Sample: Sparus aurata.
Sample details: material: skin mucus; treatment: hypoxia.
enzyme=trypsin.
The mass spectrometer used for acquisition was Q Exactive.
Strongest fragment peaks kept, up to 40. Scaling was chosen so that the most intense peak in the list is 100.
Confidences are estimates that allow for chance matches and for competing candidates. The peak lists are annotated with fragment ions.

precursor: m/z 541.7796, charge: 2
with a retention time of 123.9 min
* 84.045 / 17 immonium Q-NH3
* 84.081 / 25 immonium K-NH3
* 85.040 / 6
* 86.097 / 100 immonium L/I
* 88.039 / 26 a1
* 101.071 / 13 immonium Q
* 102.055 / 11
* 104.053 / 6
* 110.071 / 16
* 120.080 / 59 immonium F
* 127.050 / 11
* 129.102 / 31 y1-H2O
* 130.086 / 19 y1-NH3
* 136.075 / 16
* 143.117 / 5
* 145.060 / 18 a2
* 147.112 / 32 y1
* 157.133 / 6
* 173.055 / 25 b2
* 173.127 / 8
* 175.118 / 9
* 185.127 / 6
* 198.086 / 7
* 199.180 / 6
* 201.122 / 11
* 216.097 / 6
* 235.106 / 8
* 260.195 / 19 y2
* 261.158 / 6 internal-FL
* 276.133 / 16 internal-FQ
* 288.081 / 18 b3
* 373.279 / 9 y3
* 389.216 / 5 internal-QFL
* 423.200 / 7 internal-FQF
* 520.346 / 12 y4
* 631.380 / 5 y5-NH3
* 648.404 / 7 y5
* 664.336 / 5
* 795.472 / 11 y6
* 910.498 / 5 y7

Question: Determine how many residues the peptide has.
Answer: A total of 9 residues.

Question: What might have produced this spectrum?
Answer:
1. DGDFQFLLK [99%]

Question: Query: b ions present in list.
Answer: b2 and b3.

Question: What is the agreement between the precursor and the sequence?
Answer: Theoretical m/z 541.7795; mass error +0.2 ppm.